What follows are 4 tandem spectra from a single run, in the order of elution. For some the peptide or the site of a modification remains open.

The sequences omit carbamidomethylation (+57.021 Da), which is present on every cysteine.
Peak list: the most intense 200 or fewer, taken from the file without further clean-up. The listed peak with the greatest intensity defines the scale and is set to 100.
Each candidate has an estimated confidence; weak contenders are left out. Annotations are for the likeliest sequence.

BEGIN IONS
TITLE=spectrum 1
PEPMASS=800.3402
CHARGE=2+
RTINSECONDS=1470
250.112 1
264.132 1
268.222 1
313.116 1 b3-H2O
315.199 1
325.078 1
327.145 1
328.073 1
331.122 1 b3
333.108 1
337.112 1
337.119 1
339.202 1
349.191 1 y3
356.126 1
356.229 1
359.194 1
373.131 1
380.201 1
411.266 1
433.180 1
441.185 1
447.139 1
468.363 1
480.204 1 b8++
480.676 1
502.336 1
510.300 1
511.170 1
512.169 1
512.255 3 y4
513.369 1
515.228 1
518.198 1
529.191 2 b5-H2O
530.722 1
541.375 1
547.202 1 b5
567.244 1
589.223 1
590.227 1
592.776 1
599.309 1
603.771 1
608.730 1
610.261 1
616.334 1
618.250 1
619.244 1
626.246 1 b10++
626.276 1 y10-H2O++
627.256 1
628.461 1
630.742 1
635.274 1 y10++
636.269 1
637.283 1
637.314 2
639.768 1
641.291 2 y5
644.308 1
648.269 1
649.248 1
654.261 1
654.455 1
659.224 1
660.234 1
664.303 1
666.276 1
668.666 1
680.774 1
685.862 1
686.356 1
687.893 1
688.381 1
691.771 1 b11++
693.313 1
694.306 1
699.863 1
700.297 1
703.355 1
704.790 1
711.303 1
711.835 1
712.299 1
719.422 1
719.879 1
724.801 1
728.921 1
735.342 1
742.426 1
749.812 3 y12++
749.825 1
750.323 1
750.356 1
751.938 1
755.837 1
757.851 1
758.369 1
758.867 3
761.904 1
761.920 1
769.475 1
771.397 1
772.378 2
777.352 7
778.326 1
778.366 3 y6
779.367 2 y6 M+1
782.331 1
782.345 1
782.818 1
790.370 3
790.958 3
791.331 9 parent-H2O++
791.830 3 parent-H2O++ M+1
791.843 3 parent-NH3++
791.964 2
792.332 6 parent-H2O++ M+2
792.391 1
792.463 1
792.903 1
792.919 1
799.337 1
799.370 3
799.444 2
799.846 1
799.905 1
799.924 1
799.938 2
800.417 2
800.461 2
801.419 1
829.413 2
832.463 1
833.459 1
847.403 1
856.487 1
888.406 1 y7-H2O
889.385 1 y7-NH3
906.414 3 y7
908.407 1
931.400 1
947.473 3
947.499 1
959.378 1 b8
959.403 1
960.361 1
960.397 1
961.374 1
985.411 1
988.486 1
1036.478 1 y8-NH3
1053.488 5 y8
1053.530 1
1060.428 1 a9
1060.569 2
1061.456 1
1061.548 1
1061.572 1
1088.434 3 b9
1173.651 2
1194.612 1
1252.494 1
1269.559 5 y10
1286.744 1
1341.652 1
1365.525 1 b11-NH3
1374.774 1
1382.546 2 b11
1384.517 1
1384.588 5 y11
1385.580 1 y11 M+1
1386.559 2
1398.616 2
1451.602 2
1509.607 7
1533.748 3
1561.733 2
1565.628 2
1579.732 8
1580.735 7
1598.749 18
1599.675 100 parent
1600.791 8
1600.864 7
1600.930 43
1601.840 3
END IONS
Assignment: TNDSEFQHEYMAK, probability 99%
Elemental formula: C68H98N18O25S | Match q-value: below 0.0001 | Protein match: Uncharacterized protein (D1632_10240, A0A3M7LB22)

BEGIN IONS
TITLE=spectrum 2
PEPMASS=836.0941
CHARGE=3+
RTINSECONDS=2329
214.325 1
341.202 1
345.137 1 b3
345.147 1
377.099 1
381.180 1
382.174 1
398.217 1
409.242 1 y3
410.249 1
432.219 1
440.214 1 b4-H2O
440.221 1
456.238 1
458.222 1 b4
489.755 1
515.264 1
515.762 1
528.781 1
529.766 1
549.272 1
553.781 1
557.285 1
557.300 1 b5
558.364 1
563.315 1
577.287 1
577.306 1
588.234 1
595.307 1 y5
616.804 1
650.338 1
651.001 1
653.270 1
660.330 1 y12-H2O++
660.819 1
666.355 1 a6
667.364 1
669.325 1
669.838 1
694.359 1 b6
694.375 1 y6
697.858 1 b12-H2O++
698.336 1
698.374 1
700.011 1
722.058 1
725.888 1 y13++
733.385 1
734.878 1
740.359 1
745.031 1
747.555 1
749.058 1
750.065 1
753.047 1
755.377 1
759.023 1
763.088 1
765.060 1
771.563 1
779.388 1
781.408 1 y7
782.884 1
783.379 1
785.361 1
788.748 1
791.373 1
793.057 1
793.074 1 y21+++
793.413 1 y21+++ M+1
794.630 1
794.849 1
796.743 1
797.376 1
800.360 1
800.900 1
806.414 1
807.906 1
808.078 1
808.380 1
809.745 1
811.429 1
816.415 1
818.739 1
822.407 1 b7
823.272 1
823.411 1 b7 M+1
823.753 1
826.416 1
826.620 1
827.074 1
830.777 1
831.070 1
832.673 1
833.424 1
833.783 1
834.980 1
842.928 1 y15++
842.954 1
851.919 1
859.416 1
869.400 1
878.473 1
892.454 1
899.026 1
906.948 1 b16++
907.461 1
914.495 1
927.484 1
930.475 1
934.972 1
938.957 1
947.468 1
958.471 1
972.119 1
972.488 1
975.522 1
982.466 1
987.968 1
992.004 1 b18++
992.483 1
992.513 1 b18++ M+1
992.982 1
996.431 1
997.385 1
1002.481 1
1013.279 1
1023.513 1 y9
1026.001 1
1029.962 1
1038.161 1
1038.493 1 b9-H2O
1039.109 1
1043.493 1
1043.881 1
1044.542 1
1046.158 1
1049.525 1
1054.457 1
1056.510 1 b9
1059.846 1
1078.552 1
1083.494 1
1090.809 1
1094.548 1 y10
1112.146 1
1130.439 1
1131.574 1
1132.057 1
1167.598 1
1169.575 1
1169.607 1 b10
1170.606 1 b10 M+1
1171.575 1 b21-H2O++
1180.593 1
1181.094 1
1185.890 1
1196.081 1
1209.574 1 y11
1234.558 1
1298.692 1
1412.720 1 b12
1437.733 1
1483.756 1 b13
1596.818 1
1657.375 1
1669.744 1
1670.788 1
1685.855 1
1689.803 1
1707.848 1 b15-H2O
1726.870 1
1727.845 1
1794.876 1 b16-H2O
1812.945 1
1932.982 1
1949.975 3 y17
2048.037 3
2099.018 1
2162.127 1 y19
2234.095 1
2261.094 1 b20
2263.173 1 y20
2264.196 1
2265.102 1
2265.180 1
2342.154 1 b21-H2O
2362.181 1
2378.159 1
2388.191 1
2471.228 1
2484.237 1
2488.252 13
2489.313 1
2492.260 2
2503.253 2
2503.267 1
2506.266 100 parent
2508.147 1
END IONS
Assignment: ENTLVHQSFIKDANQSVADYVK, probability 60%; alternatively other, probability 40%

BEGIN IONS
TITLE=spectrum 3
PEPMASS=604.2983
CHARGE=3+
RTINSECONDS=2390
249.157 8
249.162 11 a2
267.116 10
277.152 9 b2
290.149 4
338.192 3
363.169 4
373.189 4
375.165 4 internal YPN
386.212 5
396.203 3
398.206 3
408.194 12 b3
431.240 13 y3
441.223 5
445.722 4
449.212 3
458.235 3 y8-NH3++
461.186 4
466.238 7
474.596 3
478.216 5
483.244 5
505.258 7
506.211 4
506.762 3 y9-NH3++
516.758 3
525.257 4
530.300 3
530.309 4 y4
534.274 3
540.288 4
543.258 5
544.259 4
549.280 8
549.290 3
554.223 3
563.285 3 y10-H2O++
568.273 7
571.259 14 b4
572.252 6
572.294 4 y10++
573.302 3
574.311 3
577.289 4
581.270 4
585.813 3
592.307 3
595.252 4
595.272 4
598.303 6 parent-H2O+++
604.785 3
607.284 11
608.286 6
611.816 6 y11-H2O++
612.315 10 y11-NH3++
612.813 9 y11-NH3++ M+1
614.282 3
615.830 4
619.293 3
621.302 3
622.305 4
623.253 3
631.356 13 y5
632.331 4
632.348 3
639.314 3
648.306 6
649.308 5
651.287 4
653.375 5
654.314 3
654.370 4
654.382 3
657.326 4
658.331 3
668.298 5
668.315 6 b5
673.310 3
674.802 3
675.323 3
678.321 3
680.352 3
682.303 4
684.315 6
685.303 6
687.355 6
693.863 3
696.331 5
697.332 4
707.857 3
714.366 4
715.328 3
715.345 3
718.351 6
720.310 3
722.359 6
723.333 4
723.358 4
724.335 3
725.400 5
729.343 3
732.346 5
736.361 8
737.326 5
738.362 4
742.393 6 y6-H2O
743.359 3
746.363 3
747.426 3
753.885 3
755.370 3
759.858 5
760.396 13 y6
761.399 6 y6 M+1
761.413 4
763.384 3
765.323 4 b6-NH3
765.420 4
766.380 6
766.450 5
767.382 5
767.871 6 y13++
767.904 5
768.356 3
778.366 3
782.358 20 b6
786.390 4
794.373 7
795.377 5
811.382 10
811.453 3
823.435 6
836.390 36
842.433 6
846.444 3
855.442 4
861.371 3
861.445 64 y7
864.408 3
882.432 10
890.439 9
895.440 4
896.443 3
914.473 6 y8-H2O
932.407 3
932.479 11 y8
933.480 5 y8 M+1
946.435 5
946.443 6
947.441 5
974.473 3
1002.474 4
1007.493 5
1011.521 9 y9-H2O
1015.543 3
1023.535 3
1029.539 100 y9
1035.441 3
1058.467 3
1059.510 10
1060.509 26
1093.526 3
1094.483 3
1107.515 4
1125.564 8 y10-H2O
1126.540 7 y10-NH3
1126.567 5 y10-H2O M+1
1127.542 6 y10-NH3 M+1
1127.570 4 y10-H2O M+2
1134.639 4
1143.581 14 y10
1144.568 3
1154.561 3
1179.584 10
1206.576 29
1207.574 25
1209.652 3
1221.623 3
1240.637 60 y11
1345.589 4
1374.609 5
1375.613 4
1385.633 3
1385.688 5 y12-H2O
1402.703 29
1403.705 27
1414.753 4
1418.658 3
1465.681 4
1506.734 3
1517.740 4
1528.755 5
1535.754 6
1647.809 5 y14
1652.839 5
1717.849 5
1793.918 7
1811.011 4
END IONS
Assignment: YIMYPNPATETVHFK, probability 99%
Elemental formula: C85H123N19O23S | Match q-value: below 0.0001 | Protein match: T9SS C-terminal target domain-containing protein (D1632_17135, A0A3M7L7G4)

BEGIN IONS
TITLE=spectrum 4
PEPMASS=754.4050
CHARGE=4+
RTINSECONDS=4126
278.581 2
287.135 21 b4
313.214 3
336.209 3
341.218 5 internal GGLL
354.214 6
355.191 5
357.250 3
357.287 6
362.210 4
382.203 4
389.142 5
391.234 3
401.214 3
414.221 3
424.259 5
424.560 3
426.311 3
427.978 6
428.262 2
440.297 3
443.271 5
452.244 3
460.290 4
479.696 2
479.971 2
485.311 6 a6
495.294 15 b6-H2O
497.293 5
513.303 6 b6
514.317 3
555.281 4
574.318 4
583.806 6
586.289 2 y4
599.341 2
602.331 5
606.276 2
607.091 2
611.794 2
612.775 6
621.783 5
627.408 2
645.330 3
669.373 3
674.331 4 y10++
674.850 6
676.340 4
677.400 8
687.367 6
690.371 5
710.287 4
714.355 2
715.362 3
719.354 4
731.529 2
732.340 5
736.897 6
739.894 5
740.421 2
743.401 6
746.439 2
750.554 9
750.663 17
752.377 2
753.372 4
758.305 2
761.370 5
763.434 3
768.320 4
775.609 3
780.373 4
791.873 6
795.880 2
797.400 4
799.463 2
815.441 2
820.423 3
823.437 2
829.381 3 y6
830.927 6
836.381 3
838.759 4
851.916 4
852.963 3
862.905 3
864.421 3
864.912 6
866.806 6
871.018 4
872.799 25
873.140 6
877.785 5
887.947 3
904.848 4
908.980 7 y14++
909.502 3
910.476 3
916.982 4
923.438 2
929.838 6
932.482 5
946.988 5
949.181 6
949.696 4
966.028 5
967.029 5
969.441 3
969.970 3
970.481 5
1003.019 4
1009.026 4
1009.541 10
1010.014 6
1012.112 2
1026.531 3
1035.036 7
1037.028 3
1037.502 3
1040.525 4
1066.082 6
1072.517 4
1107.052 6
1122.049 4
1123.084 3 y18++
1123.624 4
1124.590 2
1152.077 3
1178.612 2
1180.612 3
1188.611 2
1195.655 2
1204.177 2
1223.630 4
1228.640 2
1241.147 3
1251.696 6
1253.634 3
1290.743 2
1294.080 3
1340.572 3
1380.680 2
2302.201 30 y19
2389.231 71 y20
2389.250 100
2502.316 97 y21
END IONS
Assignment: ATGGLLISGDISLILKDYINKDQFYEK, probability 90%
Elemental formula: C138H220N32O43 | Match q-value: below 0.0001

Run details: organism=Chryseobacterium nematophagum. Conditions of this sample: material: culture supernatant (secreted proteins); genotype: wild type; time: overnight culture; extract: TCA precipitation. enzyme=trypsin. Analysis was carried out on timsTOF HT.